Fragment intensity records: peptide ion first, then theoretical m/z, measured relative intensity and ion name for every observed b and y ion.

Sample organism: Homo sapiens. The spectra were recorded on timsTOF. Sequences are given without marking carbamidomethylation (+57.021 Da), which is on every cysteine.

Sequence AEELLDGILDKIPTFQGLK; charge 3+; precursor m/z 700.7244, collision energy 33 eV
201.087|29 b2
317.218|65 y3
330.130|73 b3
395.727|74 y7++
443.214|46 b4
556.298|23 b5
592.345|30 y5
630.372|30 y11++
671.325|42 b6
693.393|21 y6
715.424|38 y13++
728.346|28 b7
772.938|84 y14++
790.446|100 y7
829.480|42 y15++
841.430|20 b8
886.022|35 y16++
903.530|34 y8
950.543|75 y17++
954.514|19 b9
1031.625|14 y9
1069.541|25 b10
1146.652|18 y10
1197.636|40 b11
1259.736|12 y11
1310.720|14 b12

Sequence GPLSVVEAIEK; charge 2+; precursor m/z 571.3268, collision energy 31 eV
268.166|71 b3
355.198|40 b4
460.277|81 y4
553.334|37 b6
589.319|97 y5
688.388|45 y6
787.456|78 y7
866.498|51 b9
874.488|100 y8
987.572|25 y9

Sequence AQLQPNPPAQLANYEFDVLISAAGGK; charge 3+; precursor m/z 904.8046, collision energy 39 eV
261.156|48 y3
313.187|21 b3
332.193|36 y4
403.230|24 y5
441.246|100 b4
490.262|23 y6
538.298|30 b5
603.346|24 y7
603.822|22 y12++
652.341|16 b6
685.354|37 y13++
716.430|25 y8
742.375|36 y14++
749.394|22 b7
815.499|11 y9
846.447|24 b8
898.465|21 y17++
917.484|55 b9
930.525|43 y10
1031.036|58 y20++
1045.542|27 b10
1077.594|22 y11
1136.584|25 y22++
1158.627|16 b11
1200.613|20 y23++
1206.636|25 y12
1229.664|12 b12
1343.707|13 b13
1483.743|19 y14

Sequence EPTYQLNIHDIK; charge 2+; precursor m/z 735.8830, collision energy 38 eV
260.197|56 y2
328.150|73 b3
375.224|100 y3
512.283|44 y4
625.367|41 y5
739.410|50 y6
852.494|68 y7
959.483|68 b8
980.552|44 y8
1143.616|40 y9
1211.569|55 b10
1244.663|29 y10

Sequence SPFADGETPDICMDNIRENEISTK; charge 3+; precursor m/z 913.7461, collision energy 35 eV
403.198|53 b4
518.225|56 b5
704.289|26 b7
805.336|53 b8
805.369|100 y13++
967.951|63 y16++
976.506|92 y8
1018.475|23 y17++
1111.507|83 y19++
1169.020|50 y20++
1204.539|60 y21++

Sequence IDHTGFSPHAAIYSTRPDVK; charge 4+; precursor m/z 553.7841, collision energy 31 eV
246.181|100 y2
366.177|41 b3
379.677|23 b7++
428.203|43 b8++
458.261|52 y4
467.225|15 b4
483.256|51 y8++
496.733|58 b9++
524.246|13 b5
532.251|63 b10++
539.798|43 y9++
567.770|43 b11++
575.317|60 y10++
610.835|53 y11++
614.362|27 y5
624.312|73 b12++
671.315|20 b6
679.365|30 y12++
715.410|24 y6
727.891|24 y13++
758.347|56 b7
771.407|16 y14++
802.442|45 y7
855.400|20 b8
873.452|20 y16++
923.976|35 y17++
926.460|28 b17++
965.505|25 y8
992.458|20 b9
1078.589|13 y9
1149.626|29 y10
1220.663|14 y11
1357.722|11 y12
1454.775|28 y13

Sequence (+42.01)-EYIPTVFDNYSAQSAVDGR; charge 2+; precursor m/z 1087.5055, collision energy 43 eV
335.124|100 b2
347.167|65 y3
446.236|21 y4
448.208|94 b3
517.273|31 y5
545.261|32 b4
604.305|69 y6
646.308|54 b5
732.363|23 y7
745.377|23 b6
803.401|45 y8
890.433|15 y9
892.445|17 b7
1053.496|32 y10
1167.539|19 y11
1282.566|28 y12
1284.578|17 b10
1429.634|11 y13
1528.703|30 y14
1657.738|22 b14

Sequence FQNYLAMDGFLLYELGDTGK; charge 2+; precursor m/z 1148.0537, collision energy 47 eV
276.134|81 b2
305.182|77 y3
390.177|38 b3
420.209|68 y4
477.230|59 y5
553.241|46 b4
590.314|88 y6
666.325|73 b5
719.357|100 y7
737.362|57 b6
868.402|42 b7
882.420|31 y8
983.429|50 b8
995.504|68 y9
1108.589|35 y10
1255.657|39 y11
1300.603|25 b11
1413.687|31 b12
1427.705|36 y13
1558.746|21 y14
1629.783|37 y15